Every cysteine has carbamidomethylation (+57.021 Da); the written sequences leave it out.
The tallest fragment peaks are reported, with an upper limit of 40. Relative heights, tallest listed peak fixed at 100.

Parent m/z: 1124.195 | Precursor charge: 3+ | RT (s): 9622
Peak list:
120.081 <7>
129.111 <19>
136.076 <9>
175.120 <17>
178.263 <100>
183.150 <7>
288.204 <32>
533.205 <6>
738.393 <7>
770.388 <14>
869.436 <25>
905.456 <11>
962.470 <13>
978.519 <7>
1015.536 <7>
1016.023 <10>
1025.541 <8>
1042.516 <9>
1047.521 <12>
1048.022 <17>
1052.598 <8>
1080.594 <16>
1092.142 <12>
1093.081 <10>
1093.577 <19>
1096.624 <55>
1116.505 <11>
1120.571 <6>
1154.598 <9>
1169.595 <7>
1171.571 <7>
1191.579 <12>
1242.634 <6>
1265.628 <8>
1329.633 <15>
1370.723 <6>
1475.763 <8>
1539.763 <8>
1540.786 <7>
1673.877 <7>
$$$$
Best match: GSDSGFYDAYTLGLGEPTPISAEHGQGM(ox)LDLR
Confidence: tentative
Lower-ranked matches: GSDSGFYDAYTLGLGEPTPISAEHGQGM(ox)IDLR, tentative
Precursor neutral mass: 3369.563 Da
Marked peaks for the first candidate: 288.204 [y2]; 869.436 [y16++]; 175.120 [y1]; 1048.022 [y20++ isotope]; 1329.633 [y12]; 770.388 [y14++]; 962.470 [y18++]; 1047.521 [y20++]; 905.456 [y8]; 1042.516 [y9]; 1154.598 [y22++]; 136.076 [immonium Y]; 1539.763 [y14]; 1475.763 [y14-CH4SO]; 1265.628 [y12-CH4SO]; 120.081 [immonium F]; 978.519 [y9-CH4SO]; 1673.877 [y16-CH4SO]; 738.393 [y14-CH4SO++]; 533.205 [b6-H2O]

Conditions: The sample analysed here came from Rhizobium etli CFN 42. Experimental condition: strain: CFN42; material: bacteroids from root nodules; setting: symbiosis with Phaseolus vulgaris; time: 18 days post-inoculation. The peptides come from proteins digested with trypsin. Instrument: LTQ, HCD.